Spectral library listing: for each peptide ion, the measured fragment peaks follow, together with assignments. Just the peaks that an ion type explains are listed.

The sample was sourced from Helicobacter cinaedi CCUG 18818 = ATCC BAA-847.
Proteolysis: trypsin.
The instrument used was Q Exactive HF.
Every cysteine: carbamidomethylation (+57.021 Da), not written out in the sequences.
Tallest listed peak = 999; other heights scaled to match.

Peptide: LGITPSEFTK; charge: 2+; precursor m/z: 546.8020
102.055	11 [imm(E)]
120.081	62 [imm(F)]
129.102	119 [y1-18]
130.087	62 [y1-17]
143.118	119 [a2]
147.113	124 [y1]
167.081	39 [PS-18 internal]
171.113	236 [b2]
185.092	49 [PS internal]
187.144	64 [IT-28 internal]
197.129	31 [IT-18 internal]
199.107	27 [TP internal]
215.139	168 [IT internal]
217.082	24 [SE internal]
230.150	27 [y2-18]
248.160	72 [y2]
254.149	62 [GIT-18 internal]
272.160	167 [GIT internal]
277.118	19 [EF internal]
284.197	67 [b3]
286.138	28 [TPS internal]
296.123	81 [PSE-18 internal]
314.135	145 [PSE internal]
354.683	130 [y6^2]
367.234	54 [b4-18]
385.244	82 [b4]
395.230	176 [y3]
405.206	49 [y7^2]
415.185	69 [TPSE internal]
461.203	129 [PSEF internal]
506.257	24 [y4-18]
524.272	71 [y4]
562.249	77 [PSEFT internal]
593.291	32 [y5-18]
611.303	191 [y5]
690.350	76 [y6-18]
708.357	999 [y6]
791.390	67 [y7-18]
809.404	480 [y7]
922.480	85 [y8]
979.510	308 [y9]
Probability correct: 99%

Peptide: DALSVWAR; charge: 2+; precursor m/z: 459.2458
157.109	12 [y1-18]
157.133	61 [AL-28 internal]
158.092	28 [y1-17]
159.076	395 [a2]
159.092	101 [imm(W)]
159.113	23 [SV-28 internal]
169.096	11 [SV-18 internal]
173.129	55 [LS-28 internal]
175.119	215 [y1]
183.113	18 [LS-18 internal]
185.129	40 [AL internal]
187.071	273 [b2]
187.106	12 [SV internal]
201.124	58 [LS internal]
229.130	39 [y2-17]
246.157	55 [y2]
258.124	26 [WA internal]
266.154	19 [y4^2]
272.160	16 [a3]
286.154	22 [VW internal]
300.154	47 [b3]
369.178	51 [b4-18]
373.187	25 [SVW internal]
387.185	16 [b4]
415.209	103 [y3-17]
432.235	282 [y3]
444.228	14 [SVWA internal]
531.304	262 [y4]
600.327	27 [y5-18]
618.336	999 [y5]
713.408	24 [y6-18]
731.419	321 [y6]
Probability correct: 99%

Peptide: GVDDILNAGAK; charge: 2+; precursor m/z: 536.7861
129.102	999 [a2]
130.086	91 [y1-17]
147.113	131 [y1]
157.097	175 [b2]
158.093	25 [NA-28 internal]
186.087	43 [NA internal]
200.139	22 [y2-18]
201.123	82 [y2-17]
203.067	19 [DD-28 internal]
218.150	41 [y2]
228.134	30 [LN internal]
229.119	37 [DI internal]
231.061	35 [DD internal]
243.109	28 [NAG internal]
244.130	28 [a3]
272.124	53 [b3]
275.171	110 [y3]
314.145	30 [NAGA internal]
344.145	68 [DDI internal]
346.208	134 [y4]
387.149	55 [b4]
443.225	44 [y5-17]
457.233	25 [DDIL internal]
460.253	180 [y5]
573.336	338 [y6]
686.420	121 [y7]
801.449	101 [y8]
898.469	19 [y9-18]
899.453	30 [y9-17]
916.472	263 [y9]
Probability correct: 99%